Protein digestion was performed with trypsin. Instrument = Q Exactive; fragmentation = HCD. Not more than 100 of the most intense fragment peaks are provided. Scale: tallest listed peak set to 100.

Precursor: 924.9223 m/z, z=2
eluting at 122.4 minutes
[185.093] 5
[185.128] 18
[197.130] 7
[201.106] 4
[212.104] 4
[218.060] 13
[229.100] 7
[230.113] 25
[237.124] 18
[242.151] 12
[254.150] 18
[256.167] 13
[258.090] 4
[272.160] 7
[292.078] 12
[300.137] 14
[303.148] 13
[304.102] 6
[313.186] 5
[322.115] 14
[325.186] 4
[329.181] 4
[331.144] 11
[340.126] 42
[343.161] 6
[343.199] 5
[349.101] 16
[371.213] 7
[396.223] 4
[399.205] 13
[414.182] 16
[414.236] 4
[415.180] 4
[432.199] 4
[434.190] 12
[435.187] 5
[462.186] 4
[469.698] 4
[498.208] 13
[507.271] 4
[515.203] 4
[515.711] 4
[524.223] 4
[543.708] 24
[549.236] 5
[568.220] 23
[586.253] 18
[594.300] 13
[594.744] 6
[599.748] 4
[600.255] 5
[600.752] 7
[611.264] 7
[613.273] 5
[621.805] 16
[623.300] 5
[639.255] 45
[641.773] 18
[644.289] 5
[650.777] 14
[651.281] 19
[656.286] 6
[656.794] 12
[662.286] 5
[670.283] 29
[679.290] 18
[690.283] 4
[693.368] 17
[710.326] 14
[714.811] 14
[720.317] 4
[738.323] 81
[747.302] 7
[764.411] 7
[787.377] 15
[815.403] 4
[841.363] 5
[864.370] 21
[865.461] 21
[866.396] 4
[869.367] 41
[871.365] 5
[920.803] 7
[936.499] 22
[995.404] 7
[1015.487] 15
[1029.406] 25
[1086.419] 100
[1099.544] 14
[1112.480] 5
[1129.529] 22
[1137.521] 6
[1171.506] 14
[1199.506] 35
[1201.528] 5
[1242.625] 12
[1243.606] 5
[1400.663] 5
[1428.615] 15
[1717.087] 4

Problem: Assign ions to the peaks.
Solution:
- 237.124: y2 +AF
- 340.126: b3 +DSH
- 568.220: b5 +PM
- 639.255: b6 +A
- 738.323: b7 +V
- 869.367: b8 +M
- 1029.406: b9 +C(cam)
- 515.203: b9++
- 1086.419: b10 +G
- 543.708: b10++
- 1199.506: b11 +I
- 600.255: b11++
- 650.777: b12++ +T
- 679.290: b13++ +G
- 1428.615: b14 +A
- 714.811: b14++
- 322.115: b3-H2O
- 720.317: b7-H2O
- 641.773: b12-H2O++
- 670.283: b13-H2O++
- 611.264: a6
- 710.326: a7
- 1171.506: a11
- 185.128: int. AL
- 201.106: int. PM-CO
- 212.104: int. TGA-H2O
- 218.060: int. C(cam)G
- 229.100: int. PM
- 230.113: int. TGA
- 242.151: int. GAL
- 254.150: int. GIT-H2O
- 256.167: int. ALA
- 272.160: int. GIT
- 292.078: int. MC(cam)
- 300.137: int. PMA
- 313.186: int. GALA
- 329.181: int. GITG
- 331.144: int. C(cam)GI
- 343.199: int. ITGA
- 349.101: int. MC(cam)G
- 399.205: int. PMAV
- 462.186: int. AVMC(cam)
- 690.283: int. PMAVMC(cam)
- 600.752: b11++ isotope
- 651.281: b12++ isotope

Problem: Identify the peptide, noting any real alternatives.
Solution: DSHPMAVMC(cam)GITGALAAF (confidence 99%)

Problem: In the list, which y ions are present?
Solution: y2.

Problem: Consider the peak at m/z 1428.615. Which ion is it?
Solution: The m/z 1428.615 peak is b14, meaning the first 14 residues (DSHPMAVMCGITGA), charge 1+.

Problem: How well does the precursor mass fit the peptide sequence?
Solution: The theoretical value, m/z 924.9257, yields a relative error of -3.7 ppm.

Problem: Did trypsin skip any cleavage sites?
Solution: Missed cleavages: none.